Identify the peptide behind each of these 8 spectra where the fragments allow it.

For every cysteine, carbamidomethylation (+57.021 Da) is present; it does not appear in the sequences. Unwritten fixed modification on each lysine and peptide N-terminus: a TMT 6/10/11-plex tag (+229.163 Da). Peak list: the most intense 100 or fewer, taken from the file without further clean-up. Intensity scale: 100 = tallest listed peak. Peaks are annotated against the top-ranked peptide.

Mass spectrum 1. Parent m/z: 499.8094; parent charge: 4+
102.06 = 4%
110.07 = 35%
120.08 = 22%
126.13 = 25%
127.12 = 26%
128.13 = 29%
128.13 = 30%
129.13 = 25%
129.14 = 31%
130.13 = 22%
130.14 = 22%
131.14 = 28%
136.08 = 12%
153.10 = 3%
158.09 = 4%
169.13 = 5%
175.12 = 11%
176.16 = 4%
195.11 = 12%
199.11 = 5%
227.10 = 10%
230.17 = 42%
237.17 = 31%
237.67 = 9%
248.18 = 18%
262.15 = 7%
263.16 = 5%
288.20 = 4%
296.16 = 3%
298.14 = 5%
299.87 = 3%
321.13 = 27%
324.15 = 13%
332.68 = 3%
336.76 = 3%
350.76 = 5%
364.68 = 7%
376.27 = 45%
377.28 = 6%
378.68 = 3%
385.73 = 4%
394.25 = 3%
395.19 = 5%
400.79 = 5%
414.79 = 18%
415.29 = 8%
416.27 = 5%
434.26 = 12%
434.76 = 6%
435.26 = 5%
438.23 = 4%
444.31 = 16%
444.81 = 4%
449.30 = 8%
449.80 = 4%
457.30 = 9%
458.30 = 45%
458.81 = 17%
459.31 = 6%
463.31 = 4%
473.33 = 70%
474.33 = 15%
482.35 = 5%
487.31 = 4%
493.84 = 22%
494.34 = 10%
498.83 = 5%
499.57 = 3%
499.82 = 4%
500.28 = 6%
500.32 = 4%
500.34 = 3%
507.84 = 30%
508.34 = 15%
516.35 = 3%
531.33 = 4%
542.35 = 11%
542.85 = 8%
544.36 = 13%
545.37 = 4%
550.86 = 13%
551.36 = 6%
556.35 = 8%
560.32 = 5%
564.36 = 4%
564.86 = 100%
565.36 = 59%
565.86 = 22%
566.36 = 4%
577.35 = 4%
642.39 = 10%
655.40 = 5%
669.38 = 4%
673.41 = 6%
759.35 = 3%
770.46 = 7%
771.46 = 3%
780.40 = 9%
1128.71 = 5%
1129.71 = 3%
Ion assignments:
| m/z | ion |
|---|---|
| 102.06 | imm E |
| 126.13 | reporter |
| 127.12 | reporter |
| 128.13 | reporter |
| 128.13 | reporter |
| 129.13 | reporter |
| 129.14 | reporter |
| 130.13 | reporter |
| 130.14 | reporter |
| 131.14 | reporter |
| 195.11 | internal PP |
| 199.11 | internal PE-CO |
| 227.10 | internal PE |
| 230.17 | cleaved tag |
| 237.17 | y2^2+ |
| 237.67 | y2^2+ isotope |
| 298.14 | internal PEA |
| 324.15 | internal PPE |
| 350.76 | b2^2+ |
| 376.27 | y1 |
| 377.28 | y1 isotope |
| 385.73 | y5^2+ |
| 395.19 | internal PPEA |
| 414.79 | b3^2+ |
| 415.29 | b3^2+ isotope |
| 434.26 | y6^2+ |
| 434.76 | y6^2+ isotope |
| 435.26 | y6^2+ 2nd isotope |
| 449.30 | b4-H2O^2+ |
| 449.80 | b4-H2O^2+ isotope |
| 458.30 | b4^2+ |
| 458.81 | b4^2+ isotope |
| 459.31 | b4^2+ 2nd isotope |
| 473.33 | y2 |
| 474.33 | y2 isotope |
| 507.84 | b5^2+ |
| 508.34 | b5^2+ isotope |
| 544.36 | y3 |
| 545.37 | y3 isotope |
| 556.35 | b6-NH3^2+ |
| 564.86 | b6^2+ |
| 565.36 | b6^2+ isotope |
| 565.86 | b6^2+ 2nd isotope |
| 566.36 | b6^2+ 3rd isotope |
| 655.40 | y4-H2O |
| 673.41 | y4 |
| 770.46 | y5 |
| 771.46 | y5 isotope |
| 1128.71 | b6 |
| 1129.71 | b6 isotope |
Rank 1: KLQSVNPPEAPK via the M+1 peak
Confidence in the match: 99%
Taxon: Mus musculus

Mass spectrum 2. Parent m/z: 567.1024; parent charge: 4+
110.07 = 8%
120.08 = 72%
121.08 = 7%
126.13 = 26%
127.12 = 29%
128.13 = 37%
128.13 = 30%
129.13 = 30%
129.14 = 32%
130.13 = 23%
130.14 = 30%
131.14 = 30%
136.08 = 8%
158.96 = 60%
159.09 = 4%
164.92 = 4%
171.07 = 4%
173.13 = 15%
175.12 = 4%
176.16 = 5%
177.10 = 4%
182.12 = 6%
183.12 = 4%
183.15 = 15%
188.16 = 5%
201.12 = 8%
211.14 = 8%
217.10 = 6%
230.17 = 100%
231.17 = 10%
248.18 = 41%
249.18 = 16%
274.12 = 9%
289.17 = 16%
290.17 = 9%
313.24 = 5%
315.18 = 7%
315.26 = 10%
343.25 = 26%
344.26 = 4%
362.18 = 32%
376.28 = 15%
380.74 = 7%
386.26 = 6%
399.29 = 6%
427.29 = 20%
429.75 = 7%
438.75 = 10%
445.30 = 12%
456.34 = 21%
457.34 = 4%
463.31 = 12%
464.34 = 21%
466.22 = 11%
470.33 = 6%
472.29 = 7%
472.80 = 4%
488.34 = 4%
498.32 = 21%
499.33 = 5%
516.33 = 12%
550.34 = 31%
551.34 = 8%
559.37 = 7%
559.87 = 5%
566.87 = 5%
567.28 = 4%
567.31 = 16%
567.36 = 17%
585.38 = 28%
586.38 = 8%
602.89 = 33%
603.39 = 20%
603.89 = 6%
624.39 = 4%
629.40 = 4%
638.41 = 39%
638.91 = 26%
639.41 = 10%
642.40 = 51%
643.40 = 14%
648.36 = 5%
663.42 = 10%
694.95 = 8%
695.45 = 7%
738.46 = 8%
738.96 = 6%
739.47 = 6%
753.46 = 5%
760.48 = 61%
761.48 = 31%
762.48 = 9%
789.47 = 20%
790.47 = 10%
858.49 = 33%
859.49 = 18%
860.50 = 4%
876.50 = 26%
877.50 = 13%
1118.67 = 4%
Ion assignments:
| m/z | ion |
|---|---|
| 120.08 | imm F |
| 121.08 | imm F isotope |
| 126.13 | reporter |
| 127.12 | reporter |
| 128.13 | reporter |
| 128.13 | reporter |
| 129.13 | reporter |
| 129.14 | reporter |
| 130.13 | reporter |
| 130.14 | reporter |
| 131.14 | reporter |
| 173.13 | internal SL-CO |
| 183.15 | internal PL-CO |
| 201.12 | internal SL |
| 211.14 | internal PL |
| 230.17 | cleaved tag |
| 231.17 | cleaved tag isotope |
| 315.26 | a1 |
| 343.25 | b1 |
| 344.26 | b1 isotope |
| 376.28 | y1 |
| 380.74 | y5^2+ |
| 445.30 | y2-H2O |
| 456.34 | b2 |
| 457.34 | b2 isotope |
| 463.31 | y2 |
| 498.32 | internal ASK-H2O |
| 499.33 | internal ASK-H2O isotope |
| 516.33 | internal ASK |
| 550.34 | y3 |
| 551.34 | y3 isotope |
| 559.37 | y6^2+ |
| 559.87 | y6^2+ isotope |
| 585.38 | b3 |
| 586.38 | b3 isotope |
| 602.89 | y7^2+ |
| 603.39 | y7^2+ isotope |
| 603.89 | y7^2+ 2nd isotope |
| 624.39 | b4-H2O |
| 629.40 | y8-H2O^2+ |
| 638.41 | y8^2+ |
| 638.91 | y8^2+ isotope |
| 639.41 | y8^2+ 2nd isotope |
| 642.40 | b4 |
| 643.40 | b4 isotope |
| 663.42 | y4 |
| 694.95 | y9^2+ |
| 695.45 | y9^2+ isotope |
| 738.46 | y10^2+ |
| 738.96 | y10^2+ isotope |
| 739.47 | y10^2+ 2nd isotope |
| 760.48 | y5 |
| 761.48 | a5 |
| 762.48 | a5 isotope |
| 789.47 | b5 |
| 790.47 | b5 isotope |
| 858.49 | b6-H2O |
| 859.49 | b6-H2O isotope |
| 860.50 | b6-H2O 2nd isotope |
| 876.50 | b6 |
| 877.50 | b6 isotope |
Rank 1: ILEGFSLASKPLSSK via the M+1 peak
Confidence in the match: 99%
Taxon: Mus musculus

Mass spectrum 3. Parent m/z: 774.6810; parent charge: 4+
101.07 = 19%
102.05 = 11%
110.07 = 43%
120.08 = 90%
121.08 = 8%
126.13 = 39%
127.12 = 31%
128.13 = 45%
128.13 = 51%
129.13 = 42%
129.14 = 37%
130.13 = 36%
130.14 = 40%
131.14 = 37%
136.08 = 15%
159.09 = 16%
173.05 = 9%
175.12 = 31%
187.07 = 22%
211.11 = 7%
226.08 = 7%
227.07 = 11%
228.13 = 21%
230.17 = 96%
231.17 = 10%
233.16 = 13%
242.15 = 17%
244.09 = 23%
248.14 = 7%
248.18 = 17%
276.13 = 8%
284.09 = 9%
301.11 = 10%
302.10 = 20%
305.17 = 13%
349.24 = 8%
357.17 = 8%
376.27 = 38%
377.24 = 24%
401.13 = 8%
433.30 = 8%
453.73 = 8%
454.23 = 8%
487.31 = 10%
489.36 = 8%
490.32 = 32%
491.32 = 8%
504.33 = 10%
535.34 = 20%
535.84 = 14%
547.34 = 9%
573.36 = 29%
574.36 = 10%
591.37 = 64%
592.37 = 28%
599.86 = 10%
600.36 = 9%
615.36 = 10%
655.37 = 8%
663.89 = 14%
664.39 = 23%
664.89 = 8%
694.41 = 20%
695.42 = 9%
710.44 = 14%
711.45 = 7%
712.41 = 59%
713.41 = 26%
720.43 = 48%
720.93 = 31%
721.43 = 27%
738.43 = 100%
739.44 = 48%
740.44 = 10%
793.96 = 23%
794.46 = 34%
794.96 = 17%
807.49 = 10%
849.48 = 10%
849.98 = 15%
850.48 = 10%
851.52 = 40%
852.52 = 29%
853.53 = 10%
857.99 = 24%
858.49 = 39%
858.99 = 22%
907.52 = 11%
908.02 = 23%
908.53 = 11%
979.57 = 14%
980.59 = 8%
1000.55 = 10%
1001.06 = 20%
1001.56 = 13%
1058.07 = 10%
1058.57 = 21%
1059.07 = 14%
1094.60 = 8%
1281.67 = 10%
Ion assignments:
| m/z | ion |
|---|---|
| 101.07 | imm Q |
| 102.05 | imm E |
| 120.08 | imm F |
| 121.08 | imm F isotope |
| 126.13 | reporter |
| 127.12 | reporter |
| 128.13 | reporter |
| 128.13 | reporter |
| 129.13 | reporter |
| 129.14 | reporter |
| 130.13 | reporter |
| 130.14 | reporter |
| 131.14 | reporter |
| 173.05 | internal DG |
| 175.12 | y1 |
| 187.07 | internal GE |
| 228.13 | internal VQ |
| 230.17 | cleaved tag |
| 231.17 | cleaved tag isotope |
| 242.15 | internal LQ |
| 244.09 | internal QD |
| 248.14 | internal QF-CO |
| 276.13 | internal QF |
| 284.09 | internal DGE-H2O |
| 301.11 | internal QDG |
| 302.10 | internal DGE |
| 349.24 | a1 |
| 357.17 | internal LQD |
| 377.24 | b1 |
| 487.31 | internal EK |
| 490.32 | b2 |
| 491.32 | b2 isotope |
| 535.34 | y7^2+ |
| 535.84 | y7^2+ isotope |
| 573.36 | b3-H2O |
| 574.36 | b3-H2O isotope |
| 591.37 | b3 |
| 592.37 | b3 isotope |
| 599.86 | y8^2+ |
| 600.36 | y8^2+ isotope |
| 615.36 | internal QEK |
| 655.37 | y9-NH3^2+ |
| 663.89 | y9^2+ |
| 664.39 | y9^2+ isotope |
| 664.89 | y9^2+ 2nd isotope |
| 710.44 | a4 |
| 711.45 | a4 isotope |
| 712.41 | y6 |
| 713.41 | y6 isotope |
| 720.43 | y10^2+ |
| 720.93 | y10^2+ isotope |
| 721.43 | y10^2+ 2nd isotope |
| 738.43 | b4 |
| 739.44 | b4 isotope |
| 740.44 | b4 2nd isotope |
| 793.96 | y11^2+ |
| 794.46 | y11^2+ isotope |
| 794.96 | y11^2+ 2nd isotope |
| 849.48 | y12-NH3^2+ |
| 849.98 | y12-NH3^2+ isotope |
| 850.48 | y12-NH3^2+ 2nd isotope |
| 851.52 | b5 |
| 852.52 | b5 isotope |
| 853.53 | b5 2nd isotope |
| 857.99 | y12^2+ |
| 858.49 | y12^2+ isotope |
| 858.99 | y12^2+ 2nd isotope |
| 907.52 | y13^2+ |
| 908.02 | y13^2+ isotope |
| 908.53 | y13^2+ 2nd isotope |
| 979.57 | b6 |
| 1000.55 | y15^2+ |
| 1001.06 | y15^2+ isotope |
| 1001.56 | y15^2+ 2nd isotope |
| 1058.07 | y16^2+ |
| 1058.57 | y16^2+ isotope |
| 1059.07 | y16^2+ 2nd isotope |
| 1094.60 | b7 |
Rank 1: FLTFLQDGEVQFLQEKPAQQLR via the M+2 peak
Confidence in the match: 98%

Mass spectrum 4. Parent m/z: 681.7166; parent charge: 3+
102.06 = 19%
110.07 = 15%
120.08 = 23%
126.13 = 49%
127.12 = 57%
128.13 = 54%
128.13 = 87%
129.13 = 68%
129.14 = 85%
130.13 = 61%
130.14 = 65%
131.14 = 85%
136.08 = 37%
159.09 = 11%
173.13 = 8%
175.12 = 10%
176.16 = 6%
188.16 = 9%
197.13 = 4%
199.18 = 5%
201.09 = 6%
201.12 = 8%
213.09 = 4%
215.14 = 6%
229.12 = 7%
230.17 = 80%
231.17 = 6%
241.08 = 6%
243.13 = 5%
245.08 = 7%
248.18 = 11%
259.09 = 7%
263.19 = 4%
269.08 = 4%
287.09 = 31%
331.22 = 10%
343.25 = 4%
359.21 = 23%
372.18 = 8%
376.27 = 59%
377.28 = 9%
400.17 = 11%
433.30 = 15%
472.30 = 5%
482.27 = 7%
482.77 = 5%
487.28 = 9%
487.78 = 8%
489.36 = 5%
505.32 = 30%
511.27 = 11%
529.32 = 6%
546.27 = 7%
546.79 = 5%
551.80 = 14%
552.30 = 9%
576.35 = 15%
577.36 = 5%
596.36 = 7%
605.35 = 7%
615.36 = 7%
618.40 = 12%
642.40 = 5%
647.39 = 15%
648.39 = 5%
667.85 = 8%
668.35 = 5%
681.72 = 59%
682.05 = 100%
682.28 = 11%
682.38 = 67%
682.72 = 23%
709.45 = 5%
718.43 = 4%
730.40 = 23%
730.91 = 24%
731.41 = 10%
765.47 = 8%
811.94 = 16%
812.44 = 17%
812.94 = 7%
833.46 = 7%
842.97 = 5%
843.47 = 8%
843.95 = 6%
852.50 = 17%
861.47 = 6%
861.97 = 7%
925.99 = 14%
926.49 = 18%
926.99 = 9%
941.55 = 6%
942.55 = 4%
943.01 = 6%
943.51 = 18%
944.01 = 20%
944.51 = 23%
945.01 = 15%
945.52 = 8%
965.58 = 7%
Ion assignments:
| m/z | ion |
|---|---|
| 102.06 | imm E |
| 126.13 | reporter |
| 127.12 | reporter |
| 128.13 | reporter |
| 128.13 | reporter |
| 129.13 | reporter |
| 129.14 | reporter |
| 130.13 | reporter |
| 130.14 | reporter |
| 131.14 | reporter |
| 136.08 | imm Y |
| 230.17 | cleaved tag |
| 231.17 | cleaved tag isotope |
| 331.22 | a1 |
| 359.21 | b1 |
| 376.27 | y1 |
| 377.28 | y1 isotope |
| 433.30 | y2 |
| 472.30 | b2 |
| 529.32 | b3 |
| 551.80 | y7^2+ |
| 552.30 | y7^2+ isotope |
| 596.36 | y3 |
| 642.40 | b4 |
| 681.72 | parent^3+ |
| 682.05 | parent^3+ isotope |
| 682.38 | parent^3+ 2nd isotope |
| 682.72 | parent^3+ 3rd isotope |
| 709.45 | y4 |
| 842.97 | y13^2+ |
| 843.47 | y13^2+ isotope |
| 941.55 | b7 |
| 942.55 | b7 isotope |
Rank 1: EIGLLADEIEIYGK with a sodium ion in place of a proton (+21.982 Da); the site is not settled
Confidence in the match: 90%
Taxon: Mus musculus

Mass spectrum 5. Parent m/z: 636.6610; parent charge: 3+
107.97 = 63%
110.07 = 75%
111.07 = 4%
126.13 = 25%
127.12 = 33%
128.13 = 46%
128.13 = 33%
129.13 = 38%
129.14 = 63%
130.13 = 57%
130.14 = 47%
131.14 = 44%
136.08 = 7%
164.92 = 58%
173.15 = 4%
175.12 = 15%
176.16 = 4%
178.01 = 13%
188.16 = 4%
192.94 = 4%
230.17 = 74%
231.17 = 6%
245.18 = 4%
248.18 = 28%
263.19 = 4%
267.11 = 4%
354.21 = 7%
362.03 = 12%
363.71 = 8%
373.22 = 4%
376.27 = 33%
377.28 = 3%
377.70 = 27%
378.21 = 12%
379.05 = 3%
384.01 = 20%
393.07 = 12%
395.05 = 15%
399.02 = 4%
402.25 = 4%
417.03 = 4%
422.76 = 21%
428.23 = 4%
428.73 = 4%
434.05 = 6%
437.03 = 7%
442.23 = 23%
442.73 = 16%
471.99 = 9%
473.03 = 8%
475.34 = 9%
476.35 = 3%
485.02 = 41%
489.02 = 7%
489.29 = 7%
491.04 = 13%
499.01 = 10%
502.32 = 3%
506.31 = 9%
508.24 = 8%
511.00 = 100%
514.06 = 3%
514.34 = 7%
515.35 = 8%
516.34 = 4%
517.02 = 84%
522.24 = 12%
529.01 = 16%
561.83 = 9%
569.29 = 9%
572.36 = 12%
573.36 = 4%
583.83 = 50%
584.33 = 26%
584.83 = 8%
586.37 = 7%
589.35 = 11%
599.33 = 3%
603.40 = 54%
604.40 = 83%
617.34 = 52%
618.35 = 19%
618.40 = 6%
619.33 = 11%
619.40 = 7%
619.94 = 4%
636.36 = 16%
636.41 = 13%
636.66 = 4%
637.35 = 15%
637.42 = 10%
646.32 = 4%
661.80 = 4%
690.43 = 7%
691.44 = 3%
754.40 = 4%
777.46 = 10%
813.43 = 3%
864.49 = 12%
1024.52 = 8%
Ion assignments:
| m/z | ion |
|---|---|
| 110.07 | imm H |
| 111.07 | imm H isotope |
| 126.13 | reporter |
| 127.12 | reporter |
| 128.13 | reporter |
| 128.13 | reporter |
| 129.13 | reporter |
| 129.14 | reporter |
| 130.13 | reporter |
| 130.14 | reporter |
| 131.14 | reporter |
| 230.17 | cleaved tag |
| 231.17 | cleaved tag isotope |
| 376.27 | y1 |
| 377.28 | y1 isotope |
| 377.70 | b5^2+ |
| 378.21 | b5^2+ isotope |
| 402.25 | b2 |
| 442.23 | b6^2+ |
| 442.73 | b6^2+ isotope |
| 475.34 | y2 |
| 476.35 | y2 isotope |
| 489.29 | b3 |
| 522.24 | b7^2+ |
| 586.37 | y3-NH3 |
| 589.35 | a4 |
| 599.33 | b4-H2O |
| 603.40 | y3 |
| 604.40 | y3 isotope |
| 617.34 | b4 |
| 618.35 | b4 isotope |
| 690.43 | y4 |
| 691.44 | y4 isotope |
| 754.40 | b5 |
| 777.46 | y5 |
| 864.49 | y6 |
| 1024.52 | y7 |
Rank 1: ATSQHECSSSQVK via the M+1 peak
Confidence in the match: 99%
Taxon: Mus musculus

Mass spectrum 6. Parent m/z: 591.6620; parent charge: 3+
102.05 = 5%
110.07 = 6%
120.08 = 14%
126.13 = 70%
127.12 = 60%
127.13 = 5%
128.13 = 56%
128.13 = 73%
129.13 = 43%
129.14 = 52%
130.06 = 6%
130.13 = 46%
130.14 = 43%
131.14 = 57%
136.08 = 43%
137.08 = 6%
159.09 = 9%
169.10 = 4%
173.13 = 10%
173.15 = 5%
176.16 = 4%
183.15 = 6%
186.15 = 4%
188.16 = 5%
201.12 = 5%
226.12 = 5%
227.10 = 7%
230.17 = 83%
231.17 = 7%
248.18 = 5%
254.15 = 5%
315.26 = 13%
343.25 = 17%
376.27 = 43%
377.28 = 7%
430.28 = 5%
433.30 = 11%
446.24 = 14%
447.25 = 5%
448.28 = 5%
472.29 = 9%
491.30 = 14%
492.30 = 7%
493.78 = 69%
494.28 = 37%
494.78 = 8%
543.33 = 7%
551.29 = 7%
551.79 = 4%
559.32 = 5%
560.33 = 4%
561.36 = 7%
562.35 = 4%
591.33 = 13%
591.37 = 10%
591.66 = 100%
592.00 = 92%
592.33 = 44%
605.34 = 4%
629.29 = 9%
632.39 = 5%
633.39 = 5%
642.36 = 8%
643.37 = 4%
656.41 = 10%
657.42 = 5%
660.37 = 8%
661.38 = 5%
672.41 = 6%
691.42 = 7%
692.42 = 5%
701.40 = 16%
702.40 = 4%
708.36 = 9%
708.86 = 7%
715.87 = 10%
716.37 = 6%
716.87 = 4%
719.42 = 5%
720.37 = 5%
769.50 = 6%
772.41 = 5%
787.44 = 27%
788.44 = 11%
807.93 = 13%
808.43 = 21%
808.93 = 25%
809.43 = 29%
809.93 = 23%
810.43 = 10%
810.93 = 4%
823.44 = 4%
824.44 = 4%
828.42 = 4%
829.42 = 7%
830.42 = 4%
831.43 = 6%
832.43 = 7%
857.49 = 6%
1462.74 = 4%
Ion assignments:
| m/z | ion |
|---|---|
| 102.05 | imm E |
| 120.08 | imm F |
| 126.13 | reporter |
| 127.12 | reporter |
| 127.13 | reporter |
| 128.13 | reporter |
| 128.13 | reporter |
| 129.13 | reporter |
| 129.14 | reporter |
| 130.13 | reporter |
| 130.14 | reporter |
| 131.14 | reporter |
| 230.17 | cleaved tag |
| 231.17 | cleaved tag isotope |
| 315.26 | a1 |
| 343.25 | b1 |
| 376.27 | y1 |
| 377.28 | y1 isotope |
| 430.28 | b2 |
| 551.29 | y7^2+ |
| 551.79 | y7^2+ isotope |
| 591.66 | parent^3+ |
| 592.00 | parent^3+ isotope |
| 592.33 | parent^3+ 2nd isotope |
| 672.41 | b4 |
| 715.87 | y10^2+ |
| 716.37 | y10^2+ isotope |
| 716.87 | y10^2+ 2nd isotope |
Rank 1: ISLEDIQAFEK plus a sodium ion in place of a proton (+21.982 Da), site not determined
Confidence in the match: 90%
Taxon: Mus musculus

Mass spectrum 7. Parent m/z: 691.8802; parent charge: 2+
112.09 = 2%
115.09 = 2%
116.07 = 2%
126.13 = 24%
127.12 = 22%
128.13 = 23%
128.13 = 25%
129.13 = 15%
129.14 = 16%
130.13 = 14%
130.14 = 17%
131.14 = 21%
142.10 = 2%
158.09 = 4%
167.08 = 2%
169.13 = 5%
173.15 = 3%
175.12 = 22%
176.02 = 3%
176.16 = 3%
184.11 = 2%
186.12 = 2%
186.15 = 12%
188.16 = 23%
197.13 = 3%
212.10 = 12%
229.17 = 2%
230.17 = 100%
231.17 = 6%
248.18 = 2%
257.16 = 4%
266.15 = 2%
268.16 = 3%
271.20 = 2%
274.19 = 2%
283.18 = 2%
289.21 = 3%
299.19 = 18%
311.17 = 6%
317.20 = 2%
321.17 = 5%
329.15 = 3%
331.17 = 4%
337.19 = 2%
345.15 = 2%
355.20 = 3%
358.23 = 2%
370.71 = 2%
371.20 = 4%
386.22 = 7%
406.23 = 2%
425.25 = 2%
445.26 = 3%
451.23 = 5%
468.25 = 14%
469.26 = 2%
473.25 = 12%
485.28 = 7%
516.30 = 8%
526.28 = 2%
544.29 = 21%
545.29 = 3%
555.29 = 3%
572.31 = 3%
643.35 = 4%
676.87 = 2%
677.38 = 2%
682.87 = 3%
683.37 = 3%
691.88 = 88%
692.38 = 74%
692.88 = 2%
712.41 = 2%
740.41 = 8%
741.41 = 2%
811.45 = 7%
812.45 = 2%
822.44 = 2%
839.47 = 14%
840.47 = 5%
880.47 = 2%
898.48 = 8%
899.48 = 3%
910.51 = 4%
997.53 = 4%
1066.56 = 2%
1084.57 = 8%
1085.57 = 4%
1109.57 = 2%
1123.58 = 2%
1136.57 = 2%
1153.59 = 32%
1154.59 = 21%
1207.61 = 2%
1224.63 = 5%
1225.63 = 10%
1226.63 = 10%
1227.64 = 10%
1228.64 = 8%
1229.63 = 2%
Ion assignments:
| m/z | ion |
|---|---|
| 112.09 | imm R-NH3 |
| 126.13 | reporter |
| 127.12 | reporter |
| 128.13 | reporter |
| 128.13 | reporter |
| 129.13 | reporter |
| 129.14 | reporter |
| 130.13 | reporter |
| 130.14 | reporter |
| 131.14 | reporter |
| 158.09 | y1-NH3 |
| 175.12 | y1 |
| 230.17 | cleaved tag |
| 231.17 | cleaved tag isotope |
| 257.16 | y2-NH3 |
| 268.16 | internal APV |
| 271.20 | a1 |
| 274.19 | y2 |
| 299.19 | b1 |
| 311.17 | internal PNV |
| 355.20 | internal SAPV |
| 358.23 | a2 |
| 371.20 | y3-NH3 |
| 386.22 | b2 |
| 445.26 | a3 |
| 468.25 | y4-NH3 |
| 469.26 | y4-NH3 isotope |
| 473.25 | b3 |
| 485.28 | y4 |
| 516.30 | a4 |
| 526.28 | b4-H2O |
| 544.29 | b4 |
| 545.29 | b4 isotope |
| 555.29 | y5-NH3 |
| 572.31 | y5 |
| 643.35 | y6 |
| 682.87 | parent-H2O^2+ |
| 683.37 | parent-NH3^2+ |
| 691.88 | parent^2+ |
| 692.38 | parent^2+ isotope |
| 692.88 | parent^2+ 2nd isotope |
| 712.41 | a6 |
| 740.41 | b6 |
| 741.41 | b6 isotope |
| 811.45 | b7 |
| 812.45 | b7 isotope |
| 822.44 | y8-NH3 |
| 839.47 | y8 |
| 840.47 | y8 isotope |
| 880.47 | b8-H2O |
| 898.48 | b8 |
| 899.48 | b8 isotope |
| 910.51 | y9 |
| 997.53 | y10 |
| 1066.56 | y11-H2O |
| 1084.57 | y11 |
| 1085.57 | y11 isotope |
| 1109.57 | b10 |
Rank 1: S(-h2o)SSAPVASPNVR
Confidence in the match: 80%
Also possible: SS(-h2o)SAPVASPNVR (10%)

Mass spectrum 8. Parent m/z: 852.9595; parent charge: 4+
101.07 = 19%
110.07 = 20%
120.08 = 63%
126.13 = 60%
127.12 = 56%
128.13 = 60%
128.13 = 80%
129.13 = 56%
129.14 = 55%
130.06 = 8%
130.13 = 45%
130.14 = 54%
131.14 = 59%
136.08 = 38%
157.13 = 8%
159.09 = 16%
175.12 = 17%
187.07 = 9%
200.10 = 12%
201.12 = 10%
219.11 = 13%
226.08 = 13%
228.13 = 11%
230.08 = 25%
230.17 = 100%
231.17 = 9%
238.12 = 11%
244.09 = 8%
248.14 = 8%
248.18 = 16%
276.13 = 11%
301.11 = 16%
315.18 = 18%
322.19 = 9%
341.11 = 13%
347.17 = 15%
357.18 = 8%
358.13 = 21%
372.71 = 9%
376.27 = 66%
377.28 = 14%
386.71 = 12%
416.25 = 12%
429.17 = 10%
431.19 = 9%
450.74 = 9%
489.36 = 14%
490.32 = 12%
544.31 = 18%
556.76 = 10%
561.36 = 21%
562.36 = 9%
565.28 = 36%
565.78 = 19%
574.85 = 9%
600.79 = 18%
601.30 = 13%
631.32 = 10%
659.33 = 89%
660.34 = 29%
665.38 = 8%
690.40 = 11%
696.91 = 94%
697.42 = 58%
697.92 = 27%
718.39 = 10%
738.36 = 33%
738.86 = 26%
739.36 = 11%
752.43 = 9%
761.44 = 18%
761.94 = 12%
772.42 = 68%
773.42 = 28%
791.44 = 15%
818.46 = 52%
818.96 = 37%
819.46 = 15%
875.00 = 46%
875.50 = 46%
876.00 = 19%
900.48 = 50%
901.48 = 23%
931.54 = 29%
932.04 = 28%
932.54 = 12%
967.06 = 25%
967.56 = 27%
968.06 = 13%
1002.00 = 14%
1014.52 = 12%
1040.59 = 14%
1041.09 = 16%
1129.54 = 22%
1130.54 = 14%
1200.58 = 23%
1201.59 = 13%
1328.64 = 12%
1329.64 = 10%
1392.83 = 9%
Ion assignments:
| m/z | ion |
|---|---|
| 101.07 | imm Q |
| 120.08 | imm F |
| 126.13 | reporter |
| 127.12 | reporter |
| 128.13 | reporter |
| 128.13 | reporter |
| 129.13 | reporter |
| 129.14 | reporter |
| 130.13 | reporter |
| 130.14 | reporter |
| 131.14 | reporter |
| 159.09 | imm W |
| 187.07 | internal DA |
| 200.10 | internal AQ |
| 219.11 | internal FA |
| 228.13 | internal IN |
| 230.08 | internal ND |
| 230.17 | cleaved tag |
| 231.17 | cleaved tag isotope |
| 244.09 | internal QD |
| 248.14 | internal QF-CO |
| 276.13 | internal QF |
| 301.11 | internal NDA |
| 347.17 | internal AQF |
| 357.18 | internal QDI |
| 358.13 | internal QND |
| 376.27 | y1 |
| 377.28 | y1 isotope |
| 416.25 | b1 |
| 429.17 | internal QNDA |
| 490.32 | y2 |
| 544.31 | b2 |
| 561.36 | y3 |
| 562.36 | y3 isotope |
| 574.85 | y6^2+ |
| 659.33 | b3 |
| 660.34 | b3 isotope |
| 690.40 | y4 |
| 696.91 | y8^2+ |
| 697.42 | y8^2+ isotope |
| 697.92 | y8^2+ 2nd isotope |
| 752.43 | y9-H2O^2+ |
| 761.44 | y9^2+ |
| 761.94 | y9^2+ isotope |
| 772.42 | b4 |
| 773.42 | b4 isotope |
| 791.44 | y5 |
| 818.46 | y10^2+ |
| 818.96 | y10^2+ isotope |
| 819.46 | y10^2+ 2nd isotope |
| 875.00 | y11^2+ |
| 875.50 | y11^2+ isotope |
| 876.00 | y11^2+ 2nd isotope |
| 900.48 | b5 |
| 901.48 | b5 isotope |
| 931.54 | y12^2+ |
| 932.04 | y12^2+ isotope |
| 932.54 | y12^2+ 2nd isotope |
| 967.06 | y13^2+ |
| 967.56 | y13^2+ isotope |
| 968.06 | y13^2+ 2nd isotope |
| 1014.52 | b6 |
| 1040.59 | y14^2+ |
| 1041.09 | y14^2+ isotope |
| 1129.54 | b7 |
| 1130.54 | b7 isotope |
| 1200.58 | b8 |
| 1201.59 | b8 isotope |
| 1328.64 | b9 |
| 1329.64 | b9 isotope |
| 1392.83 | y8 |
Rank 1: WQDIQNDAQFAIINEPFKTEANK via the M+1 peak
Confidence in the match: 99%
Taxon: Mus musculus

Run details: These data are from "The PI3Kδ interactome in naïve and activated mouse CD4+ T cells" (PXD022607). Biological source: Mus musculus. Conditions of this sample: material: CD4+ T cell blasts; extract: streptavidin affinity purification; mixed: p110δ-AviTag vs control pull-down, unstimulated vs TCR-stimulated. Proteins were cut into peptides with trypsin. Mass spectrometer: Q Exactive Plus. Fragmentation method: HCD.